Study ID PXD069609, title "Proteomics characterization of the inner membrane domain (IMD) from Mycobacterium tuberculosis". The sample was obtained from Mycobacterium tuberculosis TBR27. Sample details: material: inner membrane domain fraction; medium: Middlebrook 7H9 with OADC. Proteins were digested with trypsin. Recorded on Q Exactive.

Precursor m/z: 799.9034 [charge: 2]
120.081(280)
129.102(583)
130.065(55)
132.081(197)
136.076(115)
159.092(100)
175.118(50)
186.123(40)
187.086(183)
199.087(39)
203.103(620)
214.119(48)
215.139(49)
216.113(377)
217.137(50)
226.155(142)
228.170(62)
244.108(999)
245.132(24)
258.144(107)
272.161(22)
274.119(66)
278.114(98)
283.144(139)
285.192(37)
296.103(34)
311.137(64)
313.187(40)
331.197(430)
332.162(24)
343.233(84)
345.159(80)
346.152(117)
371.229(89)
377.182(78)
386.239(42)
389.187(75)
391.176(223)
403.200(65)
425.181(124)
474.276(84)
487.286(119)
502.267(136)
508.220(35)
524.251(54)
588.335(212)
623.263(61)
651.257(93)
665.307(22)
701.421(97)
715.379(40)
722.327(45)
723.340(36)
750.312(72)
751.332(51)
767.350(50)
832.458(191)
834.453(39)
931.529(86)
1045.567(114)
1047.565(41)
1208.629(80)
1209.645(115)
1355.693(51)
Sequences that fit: {"GWFYNVMITGVKPS": "99%"}
Explained intensity: 73% | Cleavages seen: 10 of 13 | Neutral mass: 1597.792 Da
What each peak is:
203.103  y2
331.197  y3
487.286  y5
588.335  y6
701.421  y7
832.458  y8
931.529  y9
1045.567  y10
1208.629  y11
1355.693  y12
244.108  b2
391.176  b3
767.350  b6
313.187  y3-18
651.257  b5-17
216.113  a2
186.123  internal NV-28
214.119  internal NV
215.139  internal IT
217.137  internal MI-28
226.155  internal KP
228.170  internal VK
245.132  internal MI
258.144  internal TGV
272.161  internal ITG
278.114  internal YN
283.144  internal FY-28
285.192  internal GVK
311.137  internal FY
345.159  internal NVM
371.229  internal ITGV
377.182  internal YNV
386.239  internal TGVK
403.200  internal MITG
425.181  internal FYN
508.220  internal YNVM
524.251  internal FYNV
120.081  Imm-F
136.076  Imm-Y
159.092  Imm-W
1209.645  y11 M+1